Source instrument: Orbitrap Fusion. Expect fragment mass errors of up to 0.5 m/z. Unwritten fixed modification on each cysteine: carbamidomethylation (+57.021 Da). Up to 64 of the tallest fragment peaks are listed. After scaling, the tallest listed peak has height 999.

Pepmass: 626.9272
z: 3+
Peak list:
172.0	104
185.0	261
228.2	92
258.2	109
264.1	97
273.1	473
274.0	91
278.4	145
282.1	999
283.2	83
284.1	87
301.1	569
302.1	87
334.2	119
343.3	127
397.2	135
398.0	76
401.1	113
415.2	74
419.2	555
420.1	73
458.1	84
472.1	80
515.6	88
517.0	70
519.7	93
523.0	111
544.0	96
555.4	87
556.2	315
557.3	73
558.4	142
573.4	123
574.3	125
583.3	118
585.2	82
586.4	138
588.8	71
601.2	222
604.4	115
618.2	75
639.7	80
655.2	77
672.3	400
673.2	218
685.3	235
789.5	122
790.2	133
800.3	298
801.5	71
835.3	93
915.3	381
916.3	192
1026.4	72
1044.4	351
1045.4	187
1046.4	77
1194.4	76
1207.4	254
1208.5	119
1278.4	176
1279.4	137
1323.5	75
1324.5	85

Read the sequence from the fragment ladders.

A precursor at m/z 626.9272 with charge 3+ means a neutral mass of 1877.760 Da.

Here is the y series, read from the C-terminus and starting from water plus a proton (19.018):
y ion 185.0: +166.0 = a gap of unknown composition
y ion 282.1: +97.1 = P
y ion 419.2: +137.1 = H
y ion 556.2: +137.0 = H
y ion 685.3: +129.1 = E
y ion 800.3: +115.0 = D
y ion 915.3: +115.0 = D
y ion 1044.4: +129.1 = E
y ion 1207.4: +163.0 = Y
y ion 1278.4: +71.0 = A
Subtract the last y ion from the whole peptide (MH+): 600.4 = a gap of unknown composition

The b series is read from the N-terminus and starts from a proton (1.007):
b2 301.1: +300.1 = a gap consistent with H + Y, or N + W
b3 415.2: +114.1 = N
b4 472.1: +56.9 = G
b5 601.2: +129.1 = E
b6 672.3: +71.1 = A
b7 835.3: +163.0 = Y
b ion 1194.4: +359.1 = a gap of unknown composition
b ion 1323.5: +129.1 = E

The steps fix <gap 300.1>NGEAYEDDEHHP<gap 166.0>, where a mass stands for residues that they leave open.

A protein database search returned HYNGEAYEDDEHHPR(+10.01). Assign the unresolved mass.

The gap of 300.1 is HY, calculated 300.122.
The gap of 166.0 is R(+10.01), calculated 166.109.
Calculated mass 1877.759 Da; observed 1877.760 Da.

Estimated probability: 99%
Identified fragments: 185.0 = y1+ | 264.1 = y2-H2O+ | 273.1 = a2+ | 282.1 = y2+ | 301.1 = b2+ | 343.3 = y5++ | 397.2 = b3-H2O+ | 401.1 = y3-H2O+ or y6++ | 415.2 = b3+ | 419.2 = y3+ | 420.1 = y3+ isotope | 458.1 = y7++ | 472.1 = b4+ | 523.0 = y8++ | 556.2 = y4+ | 557.3 = y4+ isotope | 588.8 = b10-H2O++ | 601.2 = b5+ | 604.4 = y9++ | 639.7 = y10++ | 655.2 = b6-NH3+ | 672.3 = b6+ | 673.2 = b6+ isotope | 685.3 = y5+ | 790.2 = y13++ or b13-H2O++ | 800.3 = y6+ | 801.5 = y6+ isotope | 835.3 = b7+ | 915.3 = y7+ | 916.3 = y7+ isotope | 1026.4 = y8-H2O+ | 1044.4 = y8+ | 1045.4 = y8+ isotope | 1194.4 = b10+ | 1207.4 = y9+ | 1208.5 = y9+ isotope | 1278.4 = y10+ | 1279.4 = y10+ isotope | 1323.5 = b11+